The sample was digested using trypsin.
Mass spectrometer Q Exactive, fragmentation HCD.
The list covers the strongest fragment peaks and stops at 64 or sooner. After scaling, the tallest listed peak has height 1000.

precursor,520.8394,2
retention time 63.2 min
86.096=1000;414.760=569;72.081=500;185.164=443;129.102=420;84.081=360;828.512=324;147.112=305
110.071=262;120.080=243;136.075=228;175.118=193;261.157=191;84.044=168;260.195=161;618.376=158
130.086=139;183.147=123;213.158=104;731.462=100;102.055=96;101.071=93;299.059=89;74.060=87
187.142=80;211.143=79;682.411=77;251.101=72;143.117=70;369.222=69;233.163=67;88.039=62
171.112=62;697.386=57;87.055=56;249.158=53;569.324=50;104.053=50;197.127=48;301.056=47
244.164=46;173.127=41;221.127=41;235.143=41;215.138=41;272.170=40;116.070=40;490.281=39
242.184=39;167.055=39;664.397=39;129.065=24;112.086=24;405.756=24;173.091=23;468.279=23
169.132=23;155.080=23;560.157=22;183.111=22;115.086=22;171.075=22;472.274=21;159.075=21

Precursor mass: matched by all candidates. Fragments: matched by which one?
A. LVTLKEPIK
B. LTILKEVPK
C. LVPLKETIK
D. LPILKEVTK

Answer: C, LVPLKETIK. Matched b and y ion counts: 5 for A, 4 for B, 8 for C and 2 for D.

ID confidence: 99%
Peak identities: 72.081 is imm V; 74.060 is imm T; 84.044 is imm E-H2O; 84.081 is imm K-NH3; 86.096 is imm L/I; 102.055 is imm E; 129.102 is y1-H2O; 130.086 is y1-NH3; 147.112 is y1; 169.132 is internal VP-CO; 183.147 is internal PL-CO; 185.164 is a2; 187.142 is internal TI-CO; 197.127 is internal VP; 211.143 is internal PL; 213.158 is b2; 215.138 is internal TI; 242.184 is y2-H2O; 260.195 is y2; 405.756 is y7-H2O^2+; 414.760 is y7^2+; 468.279 is internal PLKE; 472.274 is y4-H2O; 490.281 is y4; 569.324 is internal PLKET; 618.376 is y5; 682.411 is internal PLKETI; 731.462 is y6; 828.512 is y7